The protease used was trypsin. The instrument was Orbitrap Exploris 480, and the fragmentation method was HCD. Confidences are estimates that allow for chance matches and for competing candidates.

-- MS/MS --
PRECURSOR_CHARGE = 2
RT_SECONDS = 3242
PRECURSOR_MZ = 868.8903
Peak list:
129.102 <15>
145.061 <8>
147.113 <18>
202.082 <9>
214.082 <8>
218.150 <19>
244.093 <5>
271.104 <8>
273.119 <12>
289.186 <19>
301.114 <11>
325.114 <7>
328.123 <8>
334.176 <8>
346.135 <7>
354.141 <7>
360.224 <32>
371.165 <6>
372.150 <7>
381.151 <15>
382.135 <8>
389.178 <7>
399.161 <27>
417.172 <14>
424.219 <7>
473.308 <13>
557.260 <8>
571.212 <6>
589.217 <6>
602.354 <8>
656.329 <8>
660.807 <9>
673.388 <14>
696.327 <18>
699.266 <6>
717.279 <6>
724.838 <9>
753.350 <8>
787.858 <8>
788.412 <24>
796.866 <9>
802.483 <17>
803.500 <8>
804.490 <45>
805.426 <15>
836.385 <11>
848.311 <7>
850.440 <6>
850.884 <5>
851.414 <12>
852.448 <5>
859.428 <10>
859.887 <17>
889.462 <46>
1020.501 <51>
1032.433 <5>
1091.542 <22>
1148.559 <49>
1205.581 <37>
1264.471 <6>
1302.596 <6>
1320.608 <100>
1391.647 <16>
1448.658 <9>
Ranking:
  GSSGGAN[+0.9840]GGAMTDAEIAAAK - firm, 99%
Modified residues: deamidation on N7 | Chemical formula: C68H113N21O30S | Calculated mass: 1735.7683 Da | Mass error: -1.3 ppm | Matched intensity: 76% | Cleavages seen: 18 of 19 | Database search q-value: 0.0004 | Measured neutral mass: 1735.766 Da | Residues the ladder does not order: G1-S2
Peak annotations: {"129.102": "y1-18", "145.061": "b2", "147.113": "y1", "202.082": "internal SGG", "214.082": "b3-18", "218.150": "y2", "244.093": "internal GAN[+0.9840]", "271.104": "b4-18", "273.119": "internal SGGA", "289.186": "y3", "301.114": "internal GGAN[+0.9840]", "328.123": "b5-18", "346.135": "b5", "360.224": "y4", "389.178": "a6", "399.161": "b6-18", "417.172": "b6", "473.308": "y5", "571.212": "b8-18", "589.217": "b8", "602.354": "y6", "660.807": "y14^2+", "673.388": "y7", "696.327": "y15^2+", "699.266": "b10-18", "717.279": "b10", "724.838": "y16^2+", "753.350": "y17^2+", "787.858": "y18-18^2+", "788.412": "y8", "796.866": "y18^2+", "859.887": "precursor-18^2+", "889.462": "y9", "1020.501": "y10", "1091.542": "y11", "1148.559": "y12", "1205.581": "y13", "1264.471": "b15", "1302.596": "y14-18", "1320.608": "y14", "1391.647": "y15", "1448.658": "y16"}